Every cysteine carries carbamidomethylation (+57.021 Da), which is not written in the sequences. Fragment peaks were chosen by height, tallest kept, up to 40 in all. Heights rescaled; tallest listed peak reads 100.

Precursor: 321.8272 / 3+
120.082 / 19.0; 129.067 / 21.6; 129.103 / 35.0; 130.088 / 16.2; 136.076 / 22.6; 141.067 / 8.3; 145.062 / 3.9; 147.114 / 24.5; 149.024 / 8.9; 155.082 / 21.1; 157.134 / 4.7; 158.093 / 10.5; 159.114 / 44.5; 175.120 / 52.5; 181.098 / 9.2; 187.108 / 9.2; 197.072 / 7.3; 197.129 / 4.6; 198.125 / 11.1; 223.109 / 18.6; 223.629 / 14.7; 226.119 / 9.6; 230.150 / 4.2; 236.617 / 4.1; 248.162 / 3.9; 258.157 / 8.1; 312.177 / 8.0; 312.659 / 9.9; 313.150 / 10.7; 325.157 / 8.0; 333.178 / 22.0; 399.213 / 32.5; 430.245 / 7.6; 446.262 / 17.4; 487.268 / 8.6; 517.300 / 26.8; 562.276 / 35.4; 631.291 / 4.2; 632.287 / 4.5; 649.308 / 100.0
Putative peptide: AGSVSYSHR (prob. 0.99)
PTMs: none | Monoisotopic mass: 962.4570 Da | Precursor mass error: +2.9 ppm | Cleavages seen: 6 of 8 | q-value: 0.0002
Fragment ions: y5 = 649.308, y1 = 175.120, int. SV-CO = 159.114, y4 = 562.276, y3 = 399.213, imm(Y) = 136.076, b2 = 129.067, y1-NH3 = 158.093, int. SV = 187.108, y2 = 312.177, y5^2+ = 325.157, y5-NH3 = 632.287, y5-H2O = 631.291, int. GS = 145.062

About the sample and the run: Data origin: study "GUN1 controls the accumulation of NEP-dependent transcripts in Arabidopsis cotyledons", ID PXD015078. The sample under study is from Arabidopsis thaliana. Experimental condition: strain: Col-0; genotype: wild type; material: seedlings (cotyledons); treatment: none (no lincomycin); time: 6 days after sowing; extract: soluble protein fraction. Digested with trypsin. Instrument for these spectra: Q Exactive.